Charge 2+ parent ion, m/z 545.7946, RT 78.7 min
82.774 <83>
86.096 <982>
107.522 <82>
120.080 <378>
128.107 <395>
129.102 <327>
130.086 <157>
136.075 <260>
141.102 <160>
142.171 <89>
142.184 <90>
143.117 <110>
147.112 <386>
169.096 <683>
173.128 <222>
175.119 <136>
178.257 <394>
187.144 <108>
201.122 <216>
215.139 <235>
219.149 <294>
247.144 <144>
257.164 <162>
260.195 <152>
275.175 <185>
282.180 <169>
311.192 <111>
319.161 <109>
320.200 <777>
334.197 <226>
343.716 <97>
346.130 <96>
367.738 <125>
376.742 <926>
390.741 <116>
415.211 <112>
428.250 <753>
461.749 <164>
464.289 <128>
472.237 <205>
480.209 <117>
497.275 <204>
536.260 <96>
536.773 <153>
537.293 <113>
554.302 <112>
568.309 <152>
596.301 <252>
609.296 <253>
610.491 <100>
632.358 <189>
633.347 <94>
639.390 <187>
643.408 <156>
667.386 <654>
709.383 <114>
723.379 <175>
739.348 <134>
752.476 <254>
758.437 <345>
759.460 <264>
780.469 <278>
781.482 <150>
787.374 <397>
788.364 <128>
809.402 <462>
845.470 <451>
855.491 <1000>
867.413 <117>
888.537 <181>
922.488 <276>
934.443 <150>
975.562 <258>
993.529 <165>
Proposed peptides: {"PAITVHGHMK": "very strong"}
Modified residues: none | Elemental formula: C48H79N15O12S | Precursor error: -0.6 ppm | Bonds covered: 7 of 9 | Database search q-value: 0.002 | Neutral mass: 1089.575 Da | Peptide ends: one end was not made by the enzyme | Order taken from the database: T4-V5, H8-M9
Peaks accounted for:
86.096	Imm-L/I
169.096	b2
809.402	y7
147.112	y1
129.102	y1-H2O
922.488	y8
609.296	y5
472.237	y4
497.275	y9²⁺
282.180	b3
993.529	y9
461.749	y8²⁺
141.102	a2
130.086	y1-NH3
464.289	b5-H2O
415.211	y3

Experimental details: Recorded for this sample: organism: Saccharomyces cerevisiae. Enzyme: trypsin. Which fragmentation method? HCD.